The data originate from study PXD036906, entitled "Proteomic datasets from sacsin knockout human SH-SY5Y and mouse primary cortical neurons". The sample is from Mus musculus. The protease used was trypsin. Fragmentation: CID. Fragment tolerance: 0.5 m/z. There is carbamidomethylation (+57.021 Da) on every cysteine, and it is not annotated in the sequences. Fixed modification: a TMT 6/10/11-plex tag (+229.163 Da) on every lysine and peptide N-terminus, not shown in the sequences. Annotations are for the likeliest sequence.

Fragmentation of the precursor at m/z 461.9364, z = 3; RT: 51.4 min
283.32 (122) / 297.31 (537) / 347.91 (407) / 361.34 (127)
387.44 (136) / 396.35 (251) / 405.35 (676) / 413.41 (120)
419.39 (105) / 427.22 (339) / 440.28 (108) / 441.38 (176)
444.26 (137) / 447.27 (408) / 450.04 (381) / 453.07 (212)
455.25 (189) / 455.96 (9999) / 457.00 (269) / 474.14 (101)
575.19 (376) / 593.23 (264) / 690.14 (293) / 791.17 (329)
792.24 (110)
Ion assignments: 690.14 is y5, 791.17 is y6, 593.23 is b3, 297.31 is b3 2+, 405.35 is b5 2+, 792.24 is y6 M+1
Sequence: ILHTDTIWR, probability 0.99
Modified residues: only the fixed ones | Calculated mass: 1382.7873 Da | Error: +0.0 ppm | Intensity explained: 14% | Protein's organism: Mus musculus | Order not shown by the fragments: I1-H3, T6-R9